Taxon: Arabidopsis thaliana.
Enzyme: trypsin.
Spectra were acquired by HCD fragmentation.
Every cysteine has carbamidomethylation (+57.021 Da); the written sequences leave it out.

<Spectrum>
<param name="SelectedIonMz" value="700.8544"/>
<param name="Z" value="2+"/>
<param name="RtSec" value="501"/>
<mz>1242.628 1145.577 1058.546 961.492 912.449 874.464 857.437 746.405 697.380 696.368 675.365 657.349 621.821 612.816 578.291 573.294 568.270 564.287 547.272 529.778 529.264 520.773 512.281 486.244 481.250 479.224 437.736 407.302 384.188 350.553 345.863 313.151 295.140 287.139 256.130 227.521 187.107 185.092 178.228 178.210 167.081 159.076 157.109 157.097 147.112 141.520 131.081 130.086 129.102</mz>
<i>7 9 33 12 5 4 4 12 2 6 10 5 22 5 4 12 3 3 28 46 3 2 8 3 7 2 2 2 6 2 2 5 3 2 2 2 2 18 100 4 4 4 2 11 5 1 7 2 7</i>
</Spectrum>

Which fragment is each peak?
y1-H2O 129.102, y1-NH3 130.086, a2 131.081, y1 147.112, internal PS-CO 157.097, b2 159.076, internal PS-H2O 167.081, internal PS 185.092, b3 256.130, internal PSQ-H2O 295.140, internal PSQ 313.151, internal PSQA 384.188, y8++ 437.736, y9++ 481.250, internal PSQAK 512.281, y10-H2O++ 520.773, y5-H2O 529.264, y10++ 529.778, y5 547.272, y11-H2O++ 564.287, internal PSPSQA 568.270, y11++ 573.294, y12-H2O++ 612.816, y12++ 621.821, y6 675.365, y7 746.405, y8-NH3 857.437, y8 874.464, y9 961.492, y10 1058.546, y11 1145.577, y12 1242.628

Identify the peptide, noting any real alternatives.
SAPSPSQAKPSSEK 0.99

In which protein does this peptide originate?
tRNA (guanine(37)-N1)-methyltransferase (AT9943_LOCUS13765, A0A7G2ERT9), residues 643 to 656 (not unique: other genes encoding it, 2).